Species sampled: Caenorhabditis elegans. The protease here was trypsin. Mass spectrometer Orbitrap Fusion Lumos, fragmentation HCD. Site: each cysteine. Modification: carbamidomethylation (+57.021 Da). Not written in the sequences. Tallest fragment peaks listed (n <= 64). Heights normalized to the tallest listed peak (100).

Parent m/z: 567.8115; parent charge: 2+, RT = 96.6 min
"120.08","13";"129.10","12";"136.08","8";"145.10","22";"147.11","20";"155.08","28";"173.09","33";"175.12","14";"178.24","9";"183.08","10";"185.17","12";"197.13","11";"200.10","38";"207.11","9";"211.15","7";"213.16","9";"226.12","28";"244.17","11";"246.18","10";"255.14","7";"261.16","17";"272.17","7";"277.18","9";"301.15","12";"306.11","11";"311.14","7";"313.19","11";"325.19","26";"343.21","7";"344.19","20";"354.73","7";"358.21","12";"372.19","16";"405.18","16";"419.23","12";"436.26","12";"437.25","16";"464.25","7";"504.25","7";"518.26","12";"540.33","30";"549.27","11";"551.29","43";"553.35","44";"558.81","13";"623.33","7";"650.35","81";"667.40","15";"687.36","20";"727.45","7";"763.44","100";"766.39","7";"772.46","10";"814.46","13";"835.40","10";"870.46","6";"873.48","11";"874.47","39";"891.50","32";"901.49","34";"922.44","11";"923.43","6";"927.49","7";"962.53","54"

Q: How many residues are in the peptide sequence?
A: The peptide is 10 residues long.

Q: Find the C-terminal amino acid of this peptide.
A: Lysine, i.e. K.

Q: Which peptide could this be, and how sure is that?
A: {"ATAQIVDW[Trp->Kynurenin]VK": "90%"}

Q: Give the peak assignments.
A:
- 763.44: y(6)
- 650.35: y(5)
- 962.53: y(8)
- 551.29: y(4)
- 874.47: y(7)-NH3
- 200.10: internal-AQ
- 173.09: b(2)
- 891.50: y(7)
- 155.08: b(2)-H2O
- 226.12: b(3)-H2O
- 145.10: a(2)
- 147.11: y(1)
- 405.18: internal-VDW[Trp->Kynurenin]
- 437.25: y(7)-H2O++
- 372.19: b(4)
- 558.81: prec-H2O++
- 518.26: internal-IVDW[Trp->Kynurenin]
- 419.23: y(3)-NH3
- 436.26: y(3)
- 301.15: internal-TAQ
- 185.17: internal-IV-CO
- 129.10: y(1)-H2O
- 313.19: internal-AQI
- 873.48: y(7)-H2O
- 306.11: internal-DW[Trp->Kynurenin]
- 246.18: y(2)
- 213.16: internal-IV
- 504.25: internal-VDW[Trp->Kynurenin]V